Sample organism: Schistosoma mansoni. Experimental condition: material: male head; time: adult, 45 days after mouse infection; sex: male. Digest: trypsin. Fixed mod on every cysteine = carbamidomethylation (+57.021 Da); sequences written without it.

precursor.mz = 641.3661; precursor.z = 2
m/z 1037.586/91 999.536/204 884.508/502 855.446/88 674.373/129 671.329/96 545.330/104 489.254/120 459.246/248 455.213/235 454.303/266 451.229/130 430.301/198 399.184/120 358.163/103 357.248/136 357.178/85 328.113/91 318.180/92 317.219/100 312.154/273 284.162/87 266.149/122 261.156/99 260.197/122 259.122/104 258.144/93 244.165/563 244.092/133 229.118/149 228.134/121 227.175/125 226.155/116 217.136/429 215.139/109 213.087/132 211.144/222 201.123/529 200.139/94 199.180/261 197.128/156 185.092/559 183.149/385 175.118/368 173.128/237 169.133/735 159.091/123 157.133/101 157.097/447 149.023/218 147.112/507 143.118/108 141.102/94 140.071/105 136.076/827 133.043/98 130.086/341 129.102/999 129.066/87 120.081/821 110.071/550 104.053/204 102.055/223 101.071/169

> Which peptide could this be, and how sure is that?
IMNELNLPLPK (high)

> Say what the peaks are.
147.112: y1; 244.165: y2; 357.248: y3; 454.303: y4; 129.102: y1-H2O; 130.086: y1-NH3; 226.155: y2-H2O; 217.136: a2; 102.055: imm(E); 104.053: imm(M)
Likely interfering peptide: SPVDPIEDLGLK/2 at m/z 641.85, with 185.092: b2; 260.197: y2; 284.162: b3; 317.219: y3; 399.184: b4; 430.301: y4; 545.330: y5; 674.373: y6; 884.508: y8; 999.536: y9